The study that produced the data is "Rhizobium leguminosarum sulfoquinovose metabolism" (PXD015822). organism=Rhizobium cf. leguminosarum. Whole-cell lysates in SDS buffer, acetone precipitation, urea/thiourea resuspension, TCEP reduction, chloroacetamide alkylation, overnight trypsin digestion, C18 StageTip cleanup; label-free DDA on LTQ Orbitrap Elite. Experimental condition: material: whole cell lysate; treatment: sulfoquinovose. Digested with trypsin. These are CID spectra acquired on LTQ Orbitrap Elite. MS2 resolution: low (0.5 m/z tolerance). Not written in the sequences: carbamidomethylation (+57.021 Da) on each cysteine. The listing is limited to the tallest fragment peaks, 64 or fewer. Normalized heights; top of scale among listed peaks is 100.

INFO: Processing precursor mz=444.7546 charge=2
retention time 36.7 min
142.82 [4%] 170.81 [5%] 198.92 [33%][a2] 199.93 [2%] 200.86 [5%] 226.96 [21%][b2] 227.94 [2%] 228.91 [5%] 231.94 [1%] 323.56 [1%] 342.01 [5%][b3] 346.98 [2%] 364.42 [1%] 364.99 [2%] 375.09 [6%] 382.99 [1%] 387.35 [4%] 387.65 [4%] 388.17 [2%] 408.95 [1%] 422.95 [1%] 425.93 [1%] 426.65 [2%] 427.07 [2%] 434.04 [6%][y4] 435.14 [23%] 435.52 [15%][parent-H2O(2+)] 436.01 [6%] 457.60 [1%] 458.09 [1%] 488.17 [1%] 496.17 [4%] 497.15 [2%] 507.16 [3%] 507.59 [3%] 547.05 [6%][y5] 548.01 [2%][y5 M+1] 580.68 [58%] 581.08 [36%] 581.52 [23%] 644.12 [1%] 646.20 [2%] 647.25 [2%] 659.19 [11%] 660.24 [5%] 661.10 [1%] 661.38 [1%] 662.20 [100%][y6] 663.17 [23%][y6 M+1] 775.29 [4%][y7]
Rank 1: LIDLSAEK
Confidence: probable
Mods: none | Elemental formula: C39H69N9O14 | Calculated monoisotopic mass: 887.4964 Da | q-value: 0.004 | Stretches of unproven order: S5-K8